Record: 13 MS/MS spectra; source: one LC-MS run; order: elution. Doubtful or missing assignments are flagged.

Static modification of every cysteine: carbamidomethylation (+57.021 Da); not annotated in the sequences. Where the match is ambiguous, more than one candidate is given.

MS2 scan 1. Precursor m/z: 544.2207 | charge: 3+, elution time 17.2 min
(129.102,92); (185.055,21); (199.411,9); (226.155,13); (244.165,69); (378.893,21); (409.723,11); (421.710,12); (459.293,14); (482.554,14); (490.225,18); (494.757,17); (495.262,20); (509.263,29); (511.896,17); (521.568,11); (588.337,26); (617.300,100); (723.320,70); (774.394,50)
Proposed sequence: DS[Phospho]DSEDKGEESKPK
Est. probability: 0.98
Alternatives: none found
Formula: C61H100N17O33P
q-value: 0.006
Specificity: one end was not made by the enzyme
Annotation: y2 +PK 244.165 | y4 +SK 459.293 | y5 +E 588.337 | y7 +GE 774.394 | y9^2 +DK 509.263 | y11^2 +SE 617.300 | y1-H2O 129.102 | y2-H2O 226.155 | b2-H3PO4 185.055

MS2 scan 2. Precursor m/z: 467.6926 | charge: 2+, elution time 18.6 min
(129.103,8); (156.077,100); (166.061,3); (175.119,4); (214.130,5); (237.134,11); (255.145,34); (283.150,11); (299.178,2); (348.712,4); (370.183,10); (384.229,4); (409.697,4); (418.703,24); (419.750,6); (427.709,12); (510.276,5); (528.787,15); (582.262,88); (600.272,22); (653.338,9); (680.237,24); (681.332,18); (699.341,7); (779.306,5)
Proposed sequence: RGSS[Phospho]PDVH
Est. probability: 0.50
Alternatives: RGS[Phospho]SPDVH [0.45]
The fragments leave the site open.
Annotation (top candidate): y1 +H 156.077 | y2 +V 255.145 | b2 +RG 214.130 | b6 680.237 | b7 +V 779.306 | y2-H2O 237.134 | b3-H2O 283.150 | b4-H3PO4 370.183 | b6-H3PO4 582.262 | b7-H3PO4 681.332 | precursor-H3PO4^2 418.703

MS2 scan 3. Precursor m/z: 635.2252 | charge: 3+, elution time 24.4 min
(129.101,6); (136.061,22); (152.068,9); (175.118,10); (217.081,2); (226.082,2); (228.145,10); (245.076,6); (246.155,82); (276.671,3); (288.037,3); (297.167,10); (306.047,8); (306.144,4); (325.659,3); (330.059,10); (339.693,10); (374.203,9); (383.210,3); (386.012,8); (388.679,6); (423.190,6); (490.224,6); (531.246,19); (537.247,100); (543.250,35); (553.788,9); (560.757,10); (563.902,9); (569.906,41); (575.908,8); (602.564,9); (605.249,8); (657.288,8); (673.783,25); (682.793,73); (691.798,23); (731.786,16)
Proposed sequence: RAS[Phospho]VRGS[Phospho]S[Phospho]EEDEDAR
Est. probability: 0.95
Alternatives: none found
Formula: C63H109N24O38P3
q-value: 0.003
Annotation: y1 +R 175.118 | y2 +A 246.155 | y4 +ED 490.224 | y5 +D 605.249 | b2 +RA 228.145 | b5^2 +S[Phospho]VR 325.659 | b3-H3PO4 297.167 | b5-H3PO4^2 276.671 | b7-H3PO4^2 388.679 | precursor-H3PO4^3 602.564

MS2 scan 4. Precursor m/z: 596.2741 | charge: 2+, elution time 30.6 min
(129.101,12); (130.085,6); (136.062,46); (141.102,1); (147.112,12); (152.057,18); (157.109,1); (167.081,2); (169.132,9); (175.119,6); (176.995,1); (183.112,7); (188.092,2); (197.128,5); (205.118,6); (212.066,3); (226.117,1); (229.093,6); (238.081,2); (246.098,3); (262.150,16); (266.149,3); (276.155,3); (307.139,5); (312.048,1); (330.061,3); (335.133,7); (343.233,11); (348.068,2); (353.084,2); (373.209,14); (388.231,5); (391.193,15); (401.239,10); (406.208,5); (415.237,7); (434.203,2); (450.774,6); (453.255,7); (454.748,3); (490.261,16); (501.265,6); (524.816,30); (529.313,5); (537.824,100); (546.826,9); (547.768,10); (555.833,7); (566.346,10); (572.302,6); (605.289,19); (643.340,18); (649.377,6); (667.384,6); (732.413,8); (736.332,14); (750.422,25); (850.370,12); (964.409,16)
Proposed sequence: LNNNMDVESR
Est. probability: 0.99
Alternatives: none found
Formula: C46H78N16O19S
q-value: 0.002
Specificity: one end was not made by the enzyme
Annotation: y1 +R 175.119 | y2 +S 262.150 | y3 +E 391.193 | y4 +V 490.261 | y5 +D 605.289 | y6 +M 736.332 | y7 +N 850.370 | y8 +N 964.409 | y1-H2O 157.109

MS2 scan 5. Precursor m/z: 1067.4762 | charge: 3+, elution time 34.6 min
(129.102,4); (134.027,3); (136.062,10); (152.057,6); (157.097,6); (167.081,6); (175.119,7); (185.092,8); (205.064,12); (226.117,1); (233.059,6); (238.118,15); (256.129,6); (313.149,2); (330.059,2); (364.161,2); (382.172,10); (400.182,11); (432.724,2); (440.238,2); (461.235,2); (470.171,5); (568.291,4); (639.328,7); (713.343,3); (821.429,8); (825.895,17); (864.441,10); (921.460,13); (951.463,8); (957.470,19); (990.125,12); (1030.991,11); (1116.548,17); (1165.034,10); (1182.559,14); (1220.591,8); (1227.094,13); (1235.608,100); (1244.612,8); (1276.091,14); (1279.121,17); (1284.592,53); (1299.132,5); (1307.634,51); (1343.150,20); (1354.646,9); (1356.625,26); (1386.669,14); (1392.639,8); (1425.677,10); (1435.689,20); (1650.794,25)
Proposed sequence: CAPSAGSPAAAVGRES[Phospho]PGAAATSSSGPQAQQHR isolated at M+1
Est. probability: 0.80
Alternatives: CAPSAGS[Phospho]PAAAVGRESPGAAATSSSGPQAQQHR isolated at M+1 [0.10]
The fragments leave the site open.
Annotation (top candidate): y1 +R 175.119 | y3 +QH 440.238 | y4 +Q 568.291 | y5 +A 639.328 | y7 +PQ 864.441 | y7^2 432.724 | y8 +G 921.460 | y8^2 461.235 | y11 +SSS 1182.559 | y13 +AT 1354.646 | y14 +A 1425.677 | y14^2 713.343 | y17 +PGA 1650.794 | y17^2 825.895 | y29^2 1392.639 | y31^3 +PS 990.125 | y23-H3PO4^2 1116.548 | y26-H2O^2 1276.091 | y31-H3PO4^2 1435.689 | internal VG-CO 129.102 | internal VG 157.097 | internal PS-H2O 167.081 | internal PS 185.092 | internal PQ 226.117 | internal APS-H2O 238.118 | internal APS 256.129 | internal PSAG 313.149 | internal PSAGS 400.182

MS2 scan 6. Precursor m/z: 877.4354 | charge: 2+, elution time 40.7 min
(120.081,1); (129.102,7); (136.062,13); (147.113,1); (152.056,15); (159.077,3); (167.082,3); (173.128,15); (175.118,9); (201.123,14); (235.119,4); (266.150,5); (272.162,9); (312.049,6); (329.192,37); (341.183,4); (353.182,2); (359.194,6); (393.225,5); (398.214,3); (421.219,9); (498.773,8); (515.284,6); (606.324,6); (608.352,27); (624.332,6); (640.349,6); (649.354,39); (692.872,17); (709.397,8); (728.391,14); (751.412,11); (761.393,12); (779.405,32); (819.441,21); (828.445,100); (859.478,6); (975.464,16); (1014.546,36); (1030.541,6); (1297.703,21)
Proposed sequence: SIASPSVHPATPIS[Phospho]PGR
Est. probability: 0.98
Alternatives: none found
Formula: C73H121N22O26P
Specificity: one end was not made by the enzyme
Annotation: y1 +R 175.118 | y3 +PG 329.192 | y9 975.464 | b2 +SI 201.123 | b3 +A 272.162 | b4 +S 359.194 | b8 779.405 | y4-H3PO4 398.214 | y6-H3PO4 608.352 | y7-H3PO4 709.397 | y10-H3PO4 1014.546 | y13-H3PO4 1297.703 | y13-H3PO4^2 649.354 | y14-H3PO4^2 692.872 | y15-H3PO4^2 728.391 | b4-H2O 341.183 | b7-H2O 624.332 | b8-H2O 761.393 | b11-H2O 1030.541 | a2 173.128 | a8 751.412 | precursor-H3PO4^2 828.445 | internal AS 159.077 | internal HP 235.119 | internal PSVH 421.219

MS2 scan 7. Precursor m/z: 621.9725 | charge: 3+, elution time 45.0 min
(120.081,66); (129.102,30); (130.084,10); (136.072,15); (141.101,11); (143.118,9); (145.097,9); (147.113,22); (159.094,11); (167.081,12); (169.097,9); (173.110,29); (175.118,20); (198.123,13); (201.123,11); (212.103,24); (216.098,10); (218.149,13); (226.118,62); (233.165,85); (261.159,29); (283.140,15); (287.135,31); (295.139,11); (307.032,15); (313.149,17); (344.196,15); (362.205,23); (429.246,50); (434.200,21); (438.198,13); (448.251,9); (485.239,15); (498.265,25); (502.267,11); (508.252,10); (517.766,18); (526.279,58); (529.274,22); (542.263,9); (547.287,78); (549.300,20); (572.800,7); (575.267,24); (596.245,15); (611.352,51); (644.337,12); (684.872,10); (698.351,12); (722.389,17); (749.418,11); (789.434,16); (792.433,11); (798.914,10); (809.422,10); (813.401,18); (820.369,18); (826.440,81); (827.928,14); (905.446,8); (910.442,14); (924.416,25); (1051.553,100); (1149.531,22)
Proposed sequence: FITANPAPQSQLS[Phospho]PNAK
Est. probability: 0.99
Alternatives: none found
Formula: C79H127N22O28P
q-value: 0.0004
Specificity: one end was not made by the enzyme
Annotation: y1 +K 147.113 | y2 +A 218.149 | y4 +PN 429.246 | y5 +S[Phospho] 596.245 | y8 +SQL 924.416 | y10 +PQ 1149.531 | y10^2 575.267 | b2 +FI 261.159 | b3 +T 362.205 | b5 +AN 547.287 | b6 +P 644.337 | y1-H2O 129.102 | y1-NH3 130.084 | y2-NH3 201.123 | y5-H3PO4 498.265 | y6-H3PO4 611.352 | y7-NH3 820.369 | y8-H3PO4 826.440 | y10-H3PO4 1051.553 | y10-H3PO4^2 526.279 | b3-H2O 344.196 | b5-H2O 529.274 | b7-NH3 698.351 | a2 233.165 | internal PA-CO 141.101 | internal PA 169.097 | internal PQ-CO 198.123 | internal NP 212.103 | internal QS 216.098 | internal PQ 226.118 | internal ANP 283.140 | internal TAN 287.135 | internal PQS-H2O 295.139 | internal PQS 313.149 | imm(F) 120.081

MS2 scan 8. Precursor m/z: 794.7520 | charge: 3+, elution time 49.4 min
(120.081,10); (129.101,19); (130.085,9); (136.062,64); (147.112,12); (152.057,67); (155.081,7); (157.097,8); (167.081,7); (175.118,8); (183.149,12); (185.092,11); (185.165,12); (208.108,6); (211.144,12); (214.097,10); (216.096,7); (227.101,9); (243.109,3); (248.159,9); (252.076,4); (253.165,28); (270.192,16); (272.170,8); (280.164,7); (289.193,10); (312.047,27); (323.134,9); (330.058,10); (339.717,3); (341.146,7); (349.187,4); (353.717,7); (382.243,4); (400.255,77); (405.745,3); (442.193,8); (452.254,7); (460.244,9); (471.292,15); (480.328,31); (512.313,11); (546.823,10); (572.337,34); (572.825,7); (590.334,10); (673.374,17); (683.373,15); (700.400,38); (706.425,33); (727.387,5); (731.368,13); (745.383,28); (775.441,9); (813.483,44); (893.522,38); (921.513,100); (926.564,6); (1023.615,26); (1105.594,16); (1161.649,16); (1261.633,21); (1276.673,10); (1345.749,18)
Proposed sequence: LRPLPESQPSSS[Phospho]PLLQTAPGVK
Est. probability: 0.90
Alternatives: LRPLPESQPSS[Phospho]SPLLQTAPGVK [0.05]
The fragments leave the site open.
Formula: C102H173N28O35P
Specificity: one end was not made by the enzyme
Annotation (top candidate): y1 +K 147.112 | y4 +PGV 400.255 | y5 +A 471.292 | y6 +T 572.337 | y7 +Q 700.400 | y8 +L 813.483 | y9 +L 926.564 | y10 +P 1023.615 | y10^2 512.313 | y14^2 731.368 | b2 +LR 270.192 | b4 +PL 480.328 | b5^2 +P 289.193 | b6 +E 706.425 | b6^2 353.717 | b8 +SQ 921.513 | b10 +PS 1105.594 | y1-H2O 129.101 | y1-NH3 130.085 | y4-H2O 382.243 | y7-NH3 683.373 | y11-H3PO4^2 546.823 | y12-H3PO4^2 590.334 | b2-NH3 253.165 | b3-H2O^2 175.118 | b7-H2O 775.441 | b8-H2O^2 452.254 | a8 893.522 | internal PG 155.081 | internal GV 157.097 | internal PS-H2O 167.081 | internal PL-CO 183.149 | internal PS 185.092 | internal PL 211.144 | internal SQ 216.096 | internal PE 227.101 | internal PESQ 442.193

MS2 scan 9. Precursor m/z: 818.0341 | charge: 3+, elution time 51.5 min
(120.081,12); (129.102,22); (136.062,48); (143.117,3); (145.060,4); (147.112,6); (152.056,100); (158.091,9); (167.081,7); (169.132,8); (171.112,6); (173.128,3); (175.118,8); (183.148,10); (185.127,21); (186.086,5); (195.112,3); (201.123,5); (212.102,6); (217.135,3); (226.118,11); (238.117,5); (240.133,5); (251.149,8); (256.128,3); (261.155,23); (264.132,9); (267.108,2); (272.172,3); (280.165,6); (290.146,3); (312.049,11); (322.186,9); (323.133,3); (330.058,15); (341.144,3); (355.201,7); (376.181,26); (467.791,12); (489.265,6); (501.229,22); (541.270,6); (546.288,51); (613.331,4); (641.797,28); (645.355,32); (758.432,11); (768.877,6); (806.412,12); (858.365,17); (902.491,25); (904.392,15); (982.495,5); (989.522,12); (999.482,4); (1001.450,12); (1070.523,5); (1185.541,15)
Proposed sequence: LAISGHLDSDDDS[Phospho]GSGSLVGIDNK
Est. probability: 0.35
Alternatives: LAIS[Phospho]GHLDSDDDSGSGSLVGIDNK [0.25]; LAISGHLDS[Phospho]DDDSGSGSLVGIDNK [0.25]
The fragments leave the site open.
Annotation (top candidate): y1 +K 147.112 | y2 +N 261.155 | y3 +D 376.181 | y4 +I 489.265 | y5 +G 546.288 | y6 +V 645.355 | y7 +L 758.432 | y9 +GS 902.491 | y10 +S 989.522 | b2 +LA 185.127 | y1-H2O 129.102

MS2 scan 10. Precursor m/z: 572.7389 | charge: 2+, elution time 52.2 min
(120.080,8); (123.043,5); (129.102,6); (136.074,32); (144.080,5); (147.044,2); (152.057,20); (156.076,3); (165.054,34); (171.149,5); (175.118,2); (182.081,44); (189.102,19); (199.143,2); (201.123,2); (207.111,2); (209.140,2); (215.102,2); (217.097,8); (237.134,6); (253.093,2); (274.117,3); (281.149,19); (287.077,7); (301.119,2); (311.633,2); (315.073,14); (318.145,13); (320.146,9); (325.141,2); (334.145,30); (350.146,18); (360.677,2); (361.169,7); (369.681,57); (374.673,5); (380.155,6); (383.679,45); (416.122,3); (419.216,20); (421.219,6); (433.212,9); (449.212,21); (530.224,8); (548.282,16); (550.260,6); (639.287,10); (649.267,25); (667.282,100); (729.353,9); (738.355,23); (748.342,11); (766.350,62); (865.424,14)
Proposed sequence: S[Phospho]FTPDHVVY
Est. probability: 0.98
Alternatives: none found
Formula: C50H70N11O18P
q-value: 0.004
Specificity: one end was not made by the enzyme
Annotation: y1 +Y 182.081 | y2 +V 281.149 | y6 729.353 | b2 +S[Phospho]F 315.073 | b3 +T 416.122 | b2-H3PO4 217.097 | b3-H3PO4 318.145 | b5-H3PO4 530.224 | b6-H3PO4 667.282 | b6-H3PO4^2 334.145 | b7-H3PO4 766.350 | b7-H3PO4^2 383.679 | b8-H3PO4 865.424 | b8-H3PO4^2 433.212 | a2 287.077 | internal VV-CO 171.149 | internal VV 199.143 | internal HV-CO 209.140 | internal HV 237.134 | internal DH 253.093 | internal PDH 350.146 | internal PDHV 449.212 | internal PDHVV 548.282 | imm(F) 120.080 | imm(Y) 136.074

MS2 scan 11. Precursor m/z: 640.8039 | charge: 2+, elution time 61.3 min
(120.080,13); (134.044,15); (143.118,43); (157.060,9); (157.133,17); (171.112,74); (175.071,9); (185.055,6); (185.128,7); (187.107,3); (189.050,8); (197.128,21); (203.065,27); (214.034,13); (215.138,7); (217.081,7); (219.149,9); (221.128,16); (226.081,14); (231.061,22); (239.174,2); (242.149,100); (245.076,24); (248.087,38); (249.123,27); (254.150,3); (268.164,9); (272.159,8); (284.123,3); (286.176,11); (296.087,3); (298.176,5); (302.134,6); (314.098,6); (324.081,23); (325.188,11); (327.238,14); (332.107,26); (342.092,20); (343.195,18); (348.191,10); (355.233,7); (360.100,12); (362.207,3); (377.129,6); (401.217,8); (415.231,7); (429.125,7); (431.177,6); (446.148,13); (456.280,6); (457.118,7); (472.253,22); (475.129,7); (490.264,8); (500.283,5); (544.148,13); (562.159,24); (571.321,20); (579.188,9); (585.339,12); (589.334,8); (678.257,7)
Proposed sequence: GLAITFVSDEND
Est. probability: 0.99
Alternatives: none found
Formula: C55H85N13O22
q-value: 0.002
Specificity: one end was not made by the enzyme
Annotation: y1 +D 134.044 | y2 +N 248.087 | y3 +E 377.129 | y5 +SD 579.188 | y6 +V 678.257 | b2 +GL 171.112 | b3 +A 242.149 | b4 +I 355.233 | b5 +T 456.280 | y2-NH3 231.061 | y3-NH3 360.100 | y4-NH3 475.129 | y5-NH3 562.159 | b6-H2O 585.339 | a2 143.118 | a4 327.238 | internal LA-CO 157.133 | internal SD-CO 175.071 | internal SD-H2O 185.055 | internal LA 185.128 | internal VS 187.107 | internal IT-H2O 197.128 | internal SD 203.065 | internal IT 215.138 | internal DE-CO 217.081 | internal TF-CO 221.128 | internal DE 245.076 | internal TF 249.123 | internal AIT-H2O 268.164 | internal VSD-H2O 284.123 | internal AIT 286.176 | internal VSD 302.134 | internal SDE-H2O 314.098 | internal SDE 332.107 | internal TFV 348.191 | internal ITF 362.207 | internal VSDE 431.177 | internal SDEN 446.148 | imm(F) 120.080

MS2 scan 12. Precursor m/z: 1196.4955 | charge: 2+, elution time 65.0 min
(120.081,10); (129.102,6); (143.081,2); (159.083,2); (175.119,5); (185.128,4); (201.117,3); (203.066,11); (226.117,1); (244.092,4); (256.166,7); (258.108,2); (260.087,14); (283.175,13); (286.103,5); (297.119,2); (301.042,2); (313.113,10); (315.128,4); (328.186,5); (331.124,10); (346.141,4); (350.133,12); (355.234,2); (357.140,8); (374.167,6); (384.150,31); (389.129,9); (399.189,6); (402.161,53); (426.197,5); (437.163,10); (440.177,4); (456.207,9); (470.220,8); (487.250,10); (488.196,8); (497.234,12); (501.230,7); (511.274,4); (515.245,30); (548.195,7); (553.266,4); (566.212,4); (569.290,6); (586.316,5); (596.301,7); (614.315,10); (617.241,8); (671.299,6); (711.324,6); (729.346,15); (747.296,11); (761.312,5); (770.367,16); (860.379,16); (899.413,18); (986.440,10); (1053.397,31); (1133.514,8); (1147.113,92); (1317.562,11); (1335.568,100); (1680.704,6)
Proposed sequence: SGDAAIVDMVPGKPMCVESFS[Phospho]D
Est. probability: 0.95
Alternatives: none found
Formula: C97H155N24O38PS3
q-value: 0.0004
Specificity: one end was not made by the enzyme
Annotation: y2 +S[Phospho]D 301.042 | b3 +SGD 260.087 | b4 +A 331.124 | b5 +A 402.161 | b6 +I 515.245 | b7 +V 614.315 | b8 +D 729.346 | b9 +M 860.379 | y2-H3PO4 203.066 | y3-H3PO4 350.133 | y4-H3PO4 437.163 | y5-H3PO4 566.212 | y9-H3PO4 1053.397 | y12-H3PO4 1335.568 | y15-H3PO4 1680.704 | b4-H2O 313.113 | b5-H2O 384.150 | b6-H2O 497.234 | b7-H2O 596.301 | b8-H2O 711.324 | a5 374.167 | a6 487.250 | a7 586.316 | internal AA 143.081 | internal AI 185.128 | internal GDA 244.092 | internal AAI 256.166 | internal DAA 258.108 | internal PGK 283.175 | internal GDAA 315.128 | internal IVD 328.186 | internal VDM 346.141 | internal AAIV 355.234 | internal PMC 389.129 | internal PMCV 488.196 | internal PMCVE 617.241 | internal PGKPMC 671.299 | imm(F) 120.081

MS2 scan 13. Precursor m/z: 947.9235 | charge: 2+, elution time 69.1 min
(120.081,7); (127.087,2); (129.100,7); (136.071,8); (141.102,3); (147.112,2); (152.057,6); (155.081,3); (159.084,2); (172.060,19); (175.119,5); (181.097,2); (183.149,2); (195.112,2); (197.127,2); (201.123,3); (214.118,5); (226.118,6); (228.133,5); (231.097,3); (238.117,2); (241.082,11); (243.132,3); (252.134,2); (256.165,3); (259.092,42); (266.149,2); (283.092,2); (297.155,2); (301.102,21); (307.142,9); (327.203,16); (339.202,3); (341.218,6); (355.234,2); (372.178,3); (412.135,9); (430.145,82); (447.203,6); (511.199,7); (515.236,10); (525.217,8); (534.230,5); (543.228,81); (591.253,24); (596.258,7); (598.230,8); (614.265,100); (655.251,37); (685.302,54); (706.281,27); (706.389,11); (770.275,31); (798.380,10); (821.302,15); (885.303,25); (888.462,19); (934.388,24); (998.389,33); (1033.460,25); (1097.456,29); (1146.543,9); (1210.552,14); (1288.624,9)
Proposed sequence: PGPPYTTDMHLVT[Phospho]NSGK
Est. probability: 0.15
Alternatives: PGPPYTTDMHLVTNS[Phospho]GK [0.15]
The fragments leave the site open.
Annotation (top candidate): y1 +K 147.112 | y7 798.380 | y10^2 +DMH 591.253 | b2 +PG 155.081 | b3 +P 252.134 | b11 1210.552 | y1-H2O 129.100 | a2 127.087

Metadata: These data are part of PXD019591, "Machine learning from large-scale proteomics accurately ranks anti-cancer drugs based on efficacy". The origin of the sample is Homo sapiens. Recorded for this sample: material: cancer cell line. Enzymatic digestion was performed using trypsin. What were the spectra measured on? Q Exactive Plus.